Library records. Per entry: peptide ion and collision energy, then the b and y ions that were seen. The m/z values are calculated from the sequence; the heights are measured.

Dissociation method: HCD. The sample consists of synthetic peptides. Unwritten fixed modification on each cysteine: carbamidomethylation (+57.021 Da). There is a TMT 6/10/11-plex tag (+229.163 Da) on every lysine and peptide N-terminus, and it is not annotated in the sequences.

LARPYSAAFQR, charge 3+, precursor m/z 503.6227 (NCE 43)
175.119  100 y1
285.700  23 b3^2+
303.178  10 y2
343.254  57 b1
414.291  41 b2
415.758  5 b5^2+
450.246  22 y3
459.274  21 b6^2+
470.238  3 y8^2+
494.793  41 b7^2+
521.283  30 y4
530.311  54 b8^2+
570.393  5 b3
583.807  7 y10^2+
592.320  34 y5
603.845  7 b9^2+
667.875  9 b10^2+
679.352  66 y6
842.416  24 y7
939.468  57 y8
988.578  5 b7
1059.615  8 b8

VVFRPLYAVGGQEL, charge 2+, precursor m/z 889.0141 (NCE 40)
132.102  33 y1
329.239  100 b1
428.307  82 b2
552.842  18 b7^2+
575.375  35 b3
588.361  41 b8^2+
637.895  16 b9^2+
666.406  20 b10^2+
694.916  21 b11^2+
731.477  15 b4
758.945  17 b12^2+
823.467  6 b13^2+
1104.677  10 b7
1175.714  14 b8
1274.782  6 b9
1331.804  14 b10
1349.721  10 y12
1388.825  12 b11
1448.790  14 y13

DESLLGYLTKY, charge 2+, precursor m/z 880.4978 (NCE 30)
345.197  34 b1
474.240  34 b2
539.339  25 y2
561.272  26 b3
640.387  36 y3
674.356  49 b4
753.471  31 y4
787.440  70 b5
789.961  100 b10^2+
844.461  33 b6
916.534  18 y5
973.556  80 y6
1007.525  27 b7
1086.640  30 y7
1120.609  21 b8
1199.724  10 y8
1221.656  7 b9
1286.756  20 y9
1415.798  12 y10

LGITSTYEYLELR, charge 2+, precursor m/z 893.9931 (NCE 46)
175.119  100 y1
288.203  77 y2
343.254  53 b1
400.276  86 b2
417.246  6 y3
513.360  43 b3
530.330  7 y4
614.407  26 b4
693.393  23 y5
701.440  24 b5
802.487  33 b6
822.436  3 y6
965.551  14 b7
985.499  4 y7
1086.547  2 y8
1094.593  19 b8
1173.579  3 y9
1257.656  1 b9
1274.626  1 y10
1444.732  3 y12

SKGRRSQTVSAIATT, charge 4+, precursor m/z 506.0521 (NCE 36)
120.066  29 y1
221.113  16 y2
486.968  2 b9^3+
515.979  19 b10^3+
539.658  100 b11^3+
577.353  89 b12^3+
601.032  59 b13^3+
634.714  3 b14^3+
773.465  4 b10^2+
808.983  19 b11^2+
865.526  7 b12^2+
901.044  3 b13^2+

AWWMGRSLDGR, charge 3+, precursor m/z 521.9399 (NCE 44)
175.119  15 y1
232.140  100 y2
301.207  29 b1
347.167  7 y3
380.707  2 y7^2+
487.287  30 b2
509.268  5 b6^2+
539.267  4 y9^2+
547.283  10 y5
552.784  2 b7^2+
609.326  1 b8^2+
632.306  3 y10^2+
666.840  10 b9^2+
673.366  11 b3
695.350  2 b10^2+
804.406  3 b4
861.428  2 b5
1104.561  2 b7